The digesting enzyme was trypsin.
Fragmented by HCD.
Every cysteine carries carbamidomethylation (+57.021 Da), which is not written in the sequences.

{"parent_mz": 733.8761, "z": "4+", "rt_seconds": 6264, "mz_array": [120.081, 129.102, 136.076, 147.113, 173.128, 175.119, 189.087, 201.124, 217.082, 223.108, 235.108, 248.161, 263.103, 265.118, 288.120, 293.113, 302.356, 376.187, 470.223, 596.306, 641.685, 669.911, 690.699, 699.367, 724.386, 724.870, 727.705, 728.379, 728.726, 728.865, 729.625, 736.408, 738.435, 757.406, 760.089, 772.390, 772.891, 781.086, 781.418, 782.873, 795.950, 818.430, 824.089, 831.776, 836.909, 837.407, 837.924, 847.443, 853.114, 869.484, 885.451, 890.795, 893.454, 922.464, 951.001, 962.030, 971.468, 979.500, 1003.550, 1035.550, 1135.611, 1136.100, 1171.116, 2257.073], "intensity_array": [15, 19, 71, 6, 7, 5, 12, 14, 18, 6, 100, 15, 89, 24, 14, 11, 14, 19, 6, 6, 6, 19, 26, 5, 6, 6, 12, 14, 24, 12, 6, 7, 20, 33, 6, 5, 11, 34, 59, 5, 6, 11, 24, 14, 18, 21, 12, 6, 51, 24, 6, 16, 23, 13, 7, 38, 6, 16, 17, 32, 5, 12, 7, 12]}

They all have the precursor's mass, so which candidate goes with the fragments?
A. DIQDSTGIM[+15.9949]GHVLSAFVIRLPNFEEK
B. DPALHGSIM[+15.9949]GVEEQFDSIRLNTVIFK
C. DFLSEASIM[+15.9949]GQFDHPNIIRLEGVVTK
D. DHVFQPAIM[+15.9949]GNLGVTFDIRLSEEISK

DFLSEASIM[+15.9949]GQFDHPNIIRLEGVVTK, choice C. Matched fragment ions of the b and y series: 1 for A, 2 for B, 20 for C and 1 for D.

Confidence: 0.99
Labelled peaks:
| m/z | ion |
|---|---|
| 120.08 | F immonium |
| 129.10 | y1-H2O |
| 147.11 | y1 |
| 173.13 | int(LS-CO) |
| 189.09 | int(SE-CO) |
| 201.12 | int(LS) |
| 217.08 | int(SE) |
| 235.11 | a2 |
| 248.16 | y2 |
| 263.10 | b2 |
| 288.12 | int(SEA) |
| 376.19 | b3 |
| 641.69 | y17^3+ |
| 669.91 | y12^2+ |
| 690.70 | y18^3+ |
| 728.38 | y19^3+ |
| 729.63 | precursor-NH3^4+ |
| 738.44 | y13^2+ |
| 757.41 | y20^3+ |
| 781.09 | y21^3+ |
| 781.42 | y21^3+ 13C |
| 795.95 | y14^2+ |
| 824.09 | y22^3+ |
| 853.11 | y23^3+ |
| 869.48 | y15^2+ |
| 890.80 | y24^3+ |
| 962.03 | y17^2+ |
| 1003.55 | y18-CH4SO^2+ |
| 1035.55 | y18^2+ |
| 1135.61 | y20^2+ |
| 1171.12 | y21^2+ |